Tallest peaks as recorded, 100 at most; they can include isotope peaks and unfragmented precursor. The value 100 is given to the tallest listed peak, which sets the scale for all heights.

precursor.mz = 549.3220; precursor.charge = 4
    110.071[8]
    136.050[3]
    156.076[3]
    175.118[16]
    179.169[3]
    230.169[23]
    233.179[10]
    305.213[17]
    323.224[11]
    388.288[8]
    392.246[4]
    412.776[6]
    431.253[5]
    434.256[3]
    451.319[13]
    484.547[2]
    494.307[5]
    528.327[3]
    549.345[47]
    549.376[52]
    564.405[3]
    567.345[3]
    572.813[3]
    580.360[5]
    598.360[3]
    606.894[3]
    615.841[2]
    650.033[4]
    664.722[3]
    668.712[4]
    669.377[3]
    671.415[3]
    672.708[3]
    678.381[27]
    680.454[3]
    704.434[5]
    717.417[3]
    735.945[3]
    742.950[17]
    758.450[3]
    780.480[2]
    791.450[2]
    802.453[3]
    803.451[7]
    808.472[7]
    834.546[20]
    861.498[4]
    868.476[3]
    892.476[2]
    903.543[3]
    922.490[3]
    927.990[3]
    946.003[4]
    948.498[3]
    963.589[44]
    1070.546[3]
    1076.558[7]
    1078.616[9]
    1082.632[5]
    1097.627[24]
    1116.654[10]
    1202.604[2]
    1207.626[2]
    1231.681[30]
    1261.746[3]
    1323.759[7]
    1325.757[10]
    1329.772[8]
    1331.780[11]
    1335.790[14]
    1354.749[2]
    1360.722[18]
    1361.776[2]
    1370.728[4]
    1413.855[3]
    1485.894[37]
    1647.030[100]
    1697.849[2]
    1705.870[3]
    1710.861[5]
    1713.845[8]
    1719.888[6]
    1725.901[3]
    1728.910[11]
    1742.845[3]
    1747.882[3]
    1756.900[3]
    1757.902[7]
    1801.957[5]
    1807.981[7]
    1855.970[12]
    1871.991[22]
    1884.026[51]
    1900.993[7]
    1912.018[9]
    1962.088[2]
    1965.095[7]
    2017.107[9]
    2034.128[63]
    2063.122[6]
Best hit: (tmtpro)-SK(tmtpro)YEDEINK(tmtpro)R
Reliability: very strong
Molecular formula: C78[13C]21H163N19[15N]6O29 | Precursor mass error: +0.6 ppm | Matched intensity: 21% | Bonds covered: 7 of 9 | Order taken from the database: I7-K9
Annotated peaks:
- 175.118: y_1+
- 305.213: cleaved tag
- 392.246: b_1+
- 412.776: b_2++
- 494.307: b_3++
- 704.434: y_3-NH3+
- 834.546: y_4+
- 963.589: y_5+
- 1078.616: y_6+
- 1097.627: p++
- 1116.654: b_4+
- 1231.681: b_5+
- 1360.722: b_6+
- 1370.728: y_8+

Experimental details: Species sampled: Mus musculus. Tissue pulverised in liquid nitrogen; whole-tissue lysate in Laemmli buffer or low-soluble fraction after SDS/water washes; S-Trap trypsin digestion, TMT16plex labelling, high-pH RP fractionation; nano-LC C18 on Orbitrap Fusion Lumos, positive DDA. Sample conditions: strain: C57BL/6J; genotype: wild type; mixed in run: ages 6, 15, 24 and 30 months. The protease here was trypsin. Instrument = Orbitrap Fusion Lumos.